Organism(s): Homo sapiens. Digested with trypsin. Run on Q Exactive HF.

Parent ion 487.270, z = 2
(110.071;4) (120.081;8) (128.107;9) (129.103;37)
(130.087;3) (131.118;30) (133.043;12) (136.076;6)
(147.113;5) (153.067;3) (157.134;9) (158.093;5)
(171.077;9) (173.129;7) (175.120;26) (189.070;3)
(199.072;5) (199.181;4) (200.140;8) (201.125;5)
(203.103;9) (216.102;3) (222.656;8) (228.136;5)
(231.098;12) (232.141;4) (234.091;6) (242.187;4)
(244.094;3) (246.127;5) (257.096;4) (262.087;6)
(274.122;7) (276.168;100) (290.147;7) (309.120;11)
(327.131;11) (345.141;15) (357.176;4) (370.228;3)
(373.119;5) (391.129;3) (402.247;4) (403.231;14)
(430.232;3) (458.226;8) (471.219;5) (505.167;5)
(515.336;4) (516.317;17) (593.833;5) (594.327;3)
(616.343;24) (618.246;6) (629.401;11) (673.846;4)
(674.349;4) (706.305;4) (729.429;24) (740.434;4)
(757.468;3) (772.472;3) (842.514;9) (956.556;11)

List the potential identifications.
GADTILLDR
ID confidence: secure, 99%

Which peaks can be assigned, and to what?
158.093 y1-17; 175.120 y1; 216.102 a3; 244.094 b3; 290.147 y2; 327.131 b4-18; 345.141 b4; 403.231 y3; 430.232 a5; 458.226 b5; 516.317 y4; 629.401 y5

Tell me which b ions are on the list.
b3, b4 and b5.

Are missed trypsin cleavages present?
None.

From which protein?
Phospholipid-transporting ATPase ID (ATP8B2, P98198), residues 580 to 588.

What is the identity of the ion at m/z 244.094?
That peak, m/z 244.094, is b3: the first 3 residues (GAD), charge 1+.